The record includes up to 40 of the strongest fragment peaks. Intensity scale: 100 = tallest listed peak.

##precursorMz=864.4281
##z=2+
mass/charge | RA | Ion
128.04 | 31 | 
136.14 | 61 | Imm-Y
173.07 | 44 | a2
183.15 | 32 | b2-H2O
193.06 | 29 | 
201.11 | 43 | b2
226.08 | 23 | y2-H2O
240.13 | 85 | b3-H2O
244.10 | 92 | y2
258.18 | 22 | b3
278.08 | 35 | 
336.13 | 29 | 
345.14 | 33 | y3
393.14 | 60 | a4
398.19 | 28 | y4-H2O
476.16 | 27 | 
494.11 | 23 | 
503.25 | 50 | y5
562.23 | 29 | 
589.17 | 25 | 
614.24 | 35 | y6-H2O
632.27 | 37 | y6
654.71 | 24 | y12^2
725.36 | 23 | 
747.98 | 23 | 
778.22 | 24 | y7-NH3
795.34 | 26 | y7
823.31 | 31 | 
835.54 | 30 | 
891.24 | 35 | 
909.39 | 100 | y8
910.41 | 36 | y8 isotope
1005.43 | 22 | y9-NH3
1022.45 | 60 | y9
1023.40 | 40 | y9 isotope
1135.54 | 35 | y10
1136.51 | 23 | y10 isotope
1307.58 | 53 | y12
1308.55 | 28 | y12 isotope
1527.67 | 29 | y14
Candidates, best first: {"VTGYGDLLNYESATPK": "99%"}
Modified residues: none
Formula: C77H118N18O27
Calculated monoisotopic mass: 1726.8414 Da
Mass error: +0.2 ppm
Share of listed intensity explained: 76%
Backbone bonds with an ion: 11 of 15
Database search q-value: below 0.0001
Organism: Trichodesmium erythraeum
Observed mass: 1726.842 Da

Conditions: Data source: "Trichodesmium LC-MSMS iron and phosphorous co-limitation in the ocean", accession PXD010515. The material is from Trichodesmium erythraeum IMS101. Conditions of this sample: strain: IMS101. The enzyme used for digestion was trypsin. Spectra from Orbitrap Fusion. Fragment tolerance: 0.5 m/z.